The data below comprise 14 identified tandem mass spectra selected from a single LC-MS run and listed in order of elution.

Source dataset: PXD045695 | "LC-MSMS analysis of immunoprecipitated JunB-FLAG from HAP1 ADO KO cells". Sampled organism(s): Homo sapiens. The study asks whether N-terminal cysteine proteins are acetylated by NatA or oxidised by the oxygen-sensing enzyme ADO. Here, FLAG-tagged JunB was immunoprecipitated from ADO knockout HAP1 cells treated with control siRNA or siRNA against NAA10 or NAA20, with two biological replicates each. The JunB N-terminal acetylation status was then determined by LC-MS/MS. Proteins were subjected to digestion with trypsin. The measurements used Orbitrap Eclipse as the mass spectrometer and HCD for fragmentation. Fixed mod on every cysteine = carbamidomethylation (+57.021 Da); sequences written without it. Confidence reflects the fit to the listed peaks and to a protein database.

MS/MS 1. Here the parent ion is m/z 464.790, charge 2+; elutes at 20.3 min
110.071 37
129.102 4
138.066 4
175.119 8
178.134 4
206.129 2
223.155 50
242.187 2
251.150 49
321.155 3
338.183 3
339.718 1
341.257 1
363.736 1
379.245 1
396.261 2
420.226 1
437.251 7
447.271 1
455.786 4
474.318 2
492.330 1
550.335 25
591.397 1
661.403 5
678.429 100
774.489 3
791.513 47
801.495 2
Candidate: HLKIVYR
Confidence: 99%
Measured neutral mass: 927.565 Da
Identified fragments: [(175.119, "y1"), (338.183, "y2"), (437.251, "y3"), (550.335, "y4"), (678.429, "y5"), (339.718, "y5^2+"), (791.513, "y6"), (396.261, "y6^2+"), (251.150, "b2"), (379.245, "b3"), (492.330, "b4"), (591.397, "b5"), (321.155, "y2-NH3"), (420.226, "y3-NH3"), (661.403, "y5-NH3"), (774.489, "y6-NH3"), (474.318, "b4-H2O"), (223.155, "a2"), (455.786, "precursor-H2O^2+"), (242.187, "int(LK)"), (341.257, "int(KIV)"), (110.071, "Imm-H")]

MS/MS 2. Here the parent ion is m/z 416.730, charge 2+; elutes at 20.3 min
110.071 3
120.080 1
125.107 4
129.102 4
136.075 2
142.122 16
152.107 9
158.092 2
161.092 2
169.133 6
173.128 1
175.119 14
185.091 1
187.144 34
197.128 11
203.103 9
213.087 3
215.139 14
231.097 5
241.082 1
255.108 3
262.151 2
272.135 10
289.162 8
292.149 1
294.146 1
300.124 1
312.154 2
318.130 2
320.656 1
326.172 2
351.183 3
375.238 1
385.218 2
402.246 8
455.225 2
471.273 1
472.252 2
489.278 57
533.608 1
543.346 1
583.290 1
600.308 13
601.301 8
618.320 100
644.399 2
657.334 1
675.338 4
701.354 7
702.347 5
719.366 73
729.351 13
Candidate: LTESINR
Confidence: 99%
Measured neutral mass: 831.445 Da
Identified fragments: [(175.119, "y1"), (289.162, "y2"), (402.246, "y3"), (489.278, "y4"), (618.320, "y5"), (719.366, "y6"), (215.139, "b2"), (158.092, "y1-NH3"), (272.135, "y2-NH3"), (385.218, "y3-NH3"), (472.252, "y4-NH3"), (600.308, "y5-H2O"), (701.354, "y6-H2O"), (702.347, "y6-NH3"), (351.183, "y6-H2O^2+"), (197.128, "b2-H2O"), (326.172, "b3-H2O"), (187.144, "a2"), (203.103, "int(TE-CO)"), (213.087, "int(TE-H2O)"), (231.097, "int(TE)"), (318.130, "int(TES)")]

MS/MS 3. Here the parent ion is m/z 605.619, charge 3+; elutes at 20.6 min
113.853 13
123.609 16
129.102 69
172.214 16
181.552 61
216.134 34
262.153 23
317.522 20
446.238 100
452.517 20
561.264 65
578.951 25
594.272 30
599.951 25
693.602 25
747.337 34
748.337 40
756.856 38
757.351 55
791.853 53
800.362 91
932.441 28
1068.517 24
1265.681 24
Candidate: SKSPRDPDANWDSPSR
Confidence: 90%
Measured neutral mass: 1813.835 Da
Identified fragments: [(262.153, "y2"), (446.238, "y4"), (561.264, "y5"), (747.337, "y6"), (756.856, "y13^2+"), (800.362, "y14^2+"), (216.134, "b2"), (1068.517, "b10"), (748.337, "y13-NH3^2+"), (791.853, "y14-NH3^2+"), (599.951, "precursor-NH3^3+"), (757.351, "y13^2+ isotope")]

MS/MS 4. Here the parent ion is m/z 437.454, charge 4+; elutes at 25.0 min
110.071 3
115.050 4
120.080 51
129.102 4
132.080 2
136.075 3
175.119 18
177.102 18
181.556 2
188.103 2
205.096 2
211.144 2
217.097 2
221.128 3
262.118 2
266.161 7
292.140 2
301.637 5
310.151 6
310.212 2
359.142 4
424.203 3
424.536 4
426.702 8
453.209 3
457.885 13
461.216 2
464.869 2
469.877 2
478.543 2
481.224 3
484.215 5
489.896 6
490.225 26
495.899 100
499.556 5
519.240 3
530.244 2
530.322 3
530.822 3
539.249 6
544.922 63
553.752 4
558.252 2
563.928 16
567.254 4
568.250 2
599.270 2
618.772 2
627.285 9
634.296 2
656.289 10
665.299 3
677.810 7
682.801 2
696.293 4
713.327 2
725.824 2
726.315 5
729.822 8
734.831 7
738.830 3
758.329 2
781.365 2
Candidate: GGFNTFRDRENYDR
Confidence: 99%
Measured neutral mass: 1745.787 Da
Identified fragments: [(175.119, "y1"), (453.209, "y3"), (567.254, "y4"), (696.293, "y5"), (426.702, "y6^2+"), (484.215, "y7^2+"), (424.203, "y9^3+"), (457.885, "y10^3+"), (495.899, "y11^3+"), (544.922, "y12^3+"), (563.928, "y13^3+"), (115.050, "b2"), (262.118, "b3"), (553.752, "y8-NH3^2+"), (627.285, "y9-NH3^2+"), (677.810, "y10-NH3^2+"), (734.831, "y11-NH3^2+"), (177.102, "int(GF-CO)"), (205.096, "int(GF)"), (120.080, "Imm-F"), (136.075, "Imm-Y"), (424.536, "y9^3+ isotope")]

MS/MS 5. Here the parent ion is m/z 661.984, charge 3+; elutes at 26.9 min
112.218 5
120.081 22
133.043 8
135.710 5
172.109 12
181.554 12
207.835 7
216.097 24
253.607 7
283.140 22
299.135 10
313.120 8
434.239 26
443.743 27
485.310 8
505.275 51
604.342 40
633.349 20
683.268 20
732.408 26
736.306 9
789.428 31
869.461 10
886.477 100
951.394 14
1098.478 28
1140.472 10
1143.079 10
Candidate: SQTVKCSCFPGQVAGTTR
Confidence: 90%
Measured neutral mass: 1982.930 Da
Identified fragments: [(434.239, "y4"), (505.275, "y5"), (604.342, "y6"), (732.408, "y7"), (789.428, "y8"), (886.477, "y9"), (443.743, "y9^2+"), (216.097, "b2"), (951.394, "b8"), (1098.478, "b9"), (869.461, "y9-NH3"), (299.135, "b3-H2O"), (283.140, "int(PGQ)"), (120.081, "Imm-F"), (133.043, "Imm-C(cam)")]

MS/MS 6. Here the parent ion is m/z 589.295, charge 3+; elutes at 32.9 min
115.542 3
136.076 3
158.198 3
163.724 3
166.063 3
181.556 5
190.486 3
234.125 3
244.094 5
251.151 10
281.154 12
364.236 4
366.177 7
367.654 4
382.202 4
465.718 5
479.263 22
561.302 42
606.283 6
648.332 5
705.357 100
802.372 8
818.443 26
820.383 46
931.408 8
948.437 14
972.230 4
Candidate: IHIDPEIQDGSPTTSR
Confidence: 99%
Measured neutral mass: 1764.863 Da
Identified fragments: [(561.302, "y5"), (281.154, "y5^2+"), (648.332, "y6"), (820.383, "y8"), (948.437, "y9"), (251.151, "b2"), (364.236, "b3"), (479.263, "b4"), (705.357, "b6"), (818.443, "b7"), (802.372, "y8-H2O"), (931.408, "y9-NH3"), (465.718, "y9-H2O^2+"), (244.094, "int(QD)"), (366.177, "int(HID)")]

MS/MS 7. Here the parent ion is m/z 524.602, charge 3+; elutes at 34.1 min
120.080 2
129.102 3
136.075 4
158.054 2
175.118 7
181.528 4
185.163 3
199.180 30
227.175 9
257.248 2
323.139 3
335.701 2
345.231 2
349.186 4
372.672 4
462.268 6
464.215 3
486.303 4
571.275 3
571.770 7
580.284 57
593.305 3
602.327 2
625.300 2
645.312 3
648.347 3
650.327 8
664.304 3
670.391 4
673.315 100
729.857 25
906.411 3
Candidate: LLGEPRWGQASSDR
Confidence: 90%
Measured neutral mass: 1570.784 Da
Identified fragments: [(175.118, "y1"), (464.215, "y4"), (906.411, "y8"), (580.284, "y10^2+"), (673.315, "y12^2+"), (729.857, "y13^2+"), (227.175, "b2"), (571.275, "y10-H2O^2+"), (571.770, "y10-NH3^2+"), (664.304, "y12-H2O^2+"), (199.180, "a2")]

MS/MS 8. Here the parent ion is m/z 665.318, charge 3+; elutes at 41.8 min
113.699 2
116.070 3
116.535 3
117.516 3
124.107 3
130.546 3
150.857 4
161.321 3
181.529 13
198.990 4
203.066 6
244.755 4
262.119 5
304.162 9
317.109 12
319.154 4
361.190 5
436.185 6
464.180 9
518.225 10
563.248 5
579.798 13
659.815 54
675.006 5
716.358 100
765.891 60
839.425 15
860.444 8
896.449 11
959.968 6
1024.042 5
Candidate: SDNFVICSVTGAGPREER
Confidence: 90%
Measured neutral mass: 1992.932 Da
Identified fragments: [(304.162, "y2"), (579.798, "y11^2+"), (659.815, "y12^2+"), (716.358, "y13^2+"), (765.891, "y14^2+"), (839.425, "y15^2+"), (896.449, "y16^2+"), (203.066, "b2"), (317.109, "b3"), (464.180, "b4"), (563.248, "b5"), (436.185, "a4"), (262.119, "int(NF)"), (361.190, "int(NFV)")]

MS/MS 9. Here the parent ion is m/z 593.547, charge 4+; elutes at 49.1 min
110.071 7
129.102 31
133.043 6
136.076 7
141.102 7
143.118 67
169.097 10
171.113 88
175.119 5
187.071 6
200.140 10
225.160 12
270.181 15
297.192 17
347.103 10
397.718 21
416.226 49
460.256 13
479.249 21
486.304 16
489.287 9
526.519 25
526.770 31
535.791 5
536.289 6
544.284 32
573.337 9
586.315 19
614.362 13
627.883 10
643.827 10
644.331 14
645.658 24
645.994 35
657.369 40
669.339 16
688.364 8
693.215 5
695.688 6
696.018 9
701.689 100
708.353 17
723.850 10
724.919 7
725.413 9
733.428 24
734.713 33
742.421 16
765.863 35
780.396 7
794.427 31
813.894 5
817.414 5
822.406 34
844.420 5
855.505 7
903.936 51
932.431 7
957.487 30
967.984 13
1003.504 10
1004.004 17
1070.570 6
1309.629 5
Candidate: GECWCVNPNTGKLIQGAPTIR
Confidence: 90%
Measured neutral mass: 2370.159 Da
Identified fragments: [(175.119, "y1"), (486.304, "y4"), (614.362, "y6"), (742.421, "y7"), (855.505, "y8"), (627.883, "y12^2+"), (733.428, "y14^2+"), (489.287, "y14^3+"), (187.071, "b2"), (347.103, "b3"), (693.215, "b5"), (724.919, "y14-NH3^2+"), (133.043, "Imm-C(cam)")]

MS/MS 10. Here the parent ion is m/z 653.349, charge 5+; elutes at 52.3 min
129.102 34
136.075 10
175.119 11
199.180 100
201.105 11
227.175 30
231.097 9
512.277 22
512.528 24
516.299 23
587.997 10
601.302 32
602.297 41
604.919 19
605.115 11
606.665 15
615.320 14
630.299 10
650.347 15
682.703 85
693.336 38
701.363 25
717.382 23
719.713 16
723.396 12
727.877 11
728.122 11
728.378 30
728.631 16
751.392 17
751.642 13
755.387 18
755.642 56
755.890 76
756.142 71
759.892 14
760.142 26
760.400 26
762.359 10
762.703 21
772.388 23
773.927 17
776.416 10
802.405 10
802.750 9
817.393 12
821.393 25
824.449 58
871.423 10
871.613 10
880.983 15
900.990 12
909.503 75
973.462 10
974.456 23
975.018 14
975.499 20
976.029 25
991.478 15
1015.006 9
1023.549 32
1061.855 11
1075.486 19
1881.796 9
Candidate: LIQFEKVTEEPMGITLKLNEKQSCTVAR
Confidence: 90%
Measured neutral mass: 3261.709 Da
Identified fragments: [(175.119, "y1"), (693.336, "y6"), (821.393, "y7"), (717.382, "y12^2+"), (773.927, "y13^2+"), (824.449, "y14^2+"), (880.983, "y15^2+"), (909.503, "y16^2+"), (606.665, "y16^3+"), (975.018, "y17^2+"), (650.347, "y17^3+"), (1023.549, "y18^2+"), (682.703, "y18^3+"), (802.405, "y21^3+"), (227.175, "b2"), (900.990, "y16-NH3^2+"), (199.180, "a2")]

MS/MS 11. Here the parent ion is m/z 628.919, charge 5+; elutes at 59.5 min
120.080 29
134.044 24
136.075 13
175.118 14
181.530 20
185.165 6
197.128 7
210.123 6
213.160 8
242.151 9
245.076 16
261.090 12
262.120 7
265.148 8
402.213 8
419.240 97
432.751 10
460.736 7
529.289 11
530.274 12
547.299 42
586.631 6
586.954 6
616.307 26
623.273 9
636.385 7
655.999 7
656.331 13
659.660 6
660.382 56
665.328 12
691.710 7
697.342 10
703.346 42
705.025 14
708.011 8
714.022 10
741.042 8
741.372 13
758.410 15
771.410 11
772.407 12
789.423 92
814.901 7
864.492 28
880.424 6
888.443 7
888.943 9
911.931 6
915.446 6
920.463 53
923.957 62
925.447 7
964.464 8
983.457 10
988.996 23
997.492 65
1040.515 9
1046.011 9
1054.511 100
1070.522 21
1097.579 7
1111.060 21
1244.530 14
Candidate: GTIHKVVEPGEQEHSFAFNIMEIQPFR
Confidence: 99%
Measured neutral mass: 3139.559 Da
Identified fragments: [(175.118, "y1"), (419.240, "y3"), (210.123, "y3^2+"), (547.299, "y4"), (660.382, "y5"), (789.423, "y6"), (920.463, "y7"), (460.736, "y7^2+"), (636.385, "b6"), (864.492, "b8"), (432.751, "b8^2+"), (814.901, "b15^2+"), (888.443, "b16^2+"), (923.957, "b17^2+"), (616.307, "b17^3+"), (997.492, "b18^2+"), (665.328, "b18^3+"), (1054.511, "b19^2+"), (703.346, "b19^3+"), (1111.060, "b20^2+"), (741.042, "b20^3+"), (402.213, "y3-NH3"), (529.289, "y4-H2O"), (530.274, "y4-NH3"), (771.410, "y6-H2O"), (772.407, "y6-NH3"), (915.446, "b17-NH3^2+"), (1046.011, "b19-NH3^2+"), (242.151, "int(IQ)"), (261.090, "int(ME)"), (262.120, "int(FN)"), (120.080, "Imm-F"), (741.372, "b20^3+ isotope"), (888.943, "b16^2+ isotope")]

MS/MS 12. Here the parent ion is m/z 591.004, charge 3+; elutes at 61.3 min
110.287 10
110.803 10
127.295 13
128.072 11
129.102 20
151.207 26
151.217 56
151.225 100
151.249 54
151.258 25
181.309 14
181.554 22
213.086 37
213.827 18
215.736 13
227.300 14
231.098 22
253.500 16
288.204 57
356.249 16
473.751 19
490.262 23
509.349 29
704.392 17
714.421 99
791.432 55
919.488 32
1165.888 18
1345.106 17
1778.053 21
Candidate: ETIPAKLVQSTLSDLR
Confidence: 90%
Measured neutral mass: 1769.990 Da
Identified fragments: [(288.204, "y2"), (490.262, "y4"), (704.392, "y6"), (791.432, "y7"), (919.488, "y8"), (714.421, "y13^2+"), (231.098, "b2"), (213.086, "b2-H2O"), (509.349, "int(PAKLV)")]

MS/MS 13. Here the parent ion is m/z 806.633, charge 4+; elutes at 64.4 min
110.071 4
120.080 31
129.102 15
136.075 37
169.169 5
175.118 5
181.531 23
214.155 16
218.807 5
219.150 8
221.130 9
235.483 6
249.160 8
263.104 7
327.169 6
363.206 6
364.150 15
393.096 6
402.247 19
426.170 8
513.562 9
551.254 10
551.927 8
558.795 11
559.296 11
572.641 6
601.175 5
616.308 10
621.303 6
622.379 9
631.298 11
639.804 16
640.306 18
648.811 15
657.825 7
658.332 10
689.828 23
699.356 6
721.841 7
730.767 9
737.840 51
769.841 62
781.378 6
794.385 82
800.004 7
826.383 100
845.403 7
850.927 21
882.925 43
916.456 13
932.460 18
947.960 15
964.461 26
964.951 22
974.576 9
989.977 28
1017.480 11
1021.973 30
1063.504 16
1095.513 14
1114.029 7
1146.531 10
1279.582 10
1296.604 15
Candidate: QITKEDFATFDYILCM(ox)DESNLRDLNR
Confidence: 90%
Measured neutral mass: 3222.503 Da
Identified fragments: [(175.118, "y1"), (402.247, "y3"), (558.795, "y9^2+"), (616.308, "y10^2+"), (689.828, "y11^2+"), (769.841, "y12^2+"), (513.562, "y12^3+"), (826.383, "y13^2+"), (551.254, "y13^3+"), (882.925, "y14^2+"), (964.461, "y15^2+"), (1021.973, "y16^2+"), (1095.513, "y17^2+"), (1296.604, "b11"), (648.811, "b11^2+"), (657.825, "y11-CH4SO^2+"), (737.840, "y12-CH4SO^2+"), (794.385, "y13-CH4SO^2+"), (850.927, "y14-CH4SO^2+"), (932.460, "y15-CH4SO^2+"), (989.977, "y16-CH4SO^2+"), (1063.504, "y17-CH4SO^2+"), (845.403, "b7-NH3"), (916.456, "b8-NH3"), (1017.480, "b9-NH3"), (1279.582, "b11-NH3"), (639.804, "b11-H2O^2+"), (640.306, "b11-NH3^2+"), (214.155, "a2"), (263.104, "int(DF)"), (364.150, "int(TFD)"), (426.170, "int(FDY)"), (120.080, "Imm-F"), (136.075, "Imm-Y"), (559.296, "y9^2+ isotope"), (658.332, "y11-CH4SO^2+ isotope")]

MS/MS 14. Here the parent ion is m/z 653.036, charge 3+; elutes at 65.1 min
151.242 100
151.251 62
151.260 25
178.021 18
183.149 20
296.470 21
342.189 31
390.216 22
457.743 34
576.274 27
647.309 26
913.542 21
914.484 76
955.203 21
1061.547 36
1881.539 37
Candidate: MPILISKIFPGLAADQSR
Confidence: 90%
Measured neutral mass: 1956.086 Da
Identified fragments: [(390.216, "y3"), (576.274, "y5"), (647.309, "y6"), (914.484, "y9"), (457.743, "y9^2+"), (1061.547, "y10"), (913.542, "y17^2+"), (342.189, "b3")]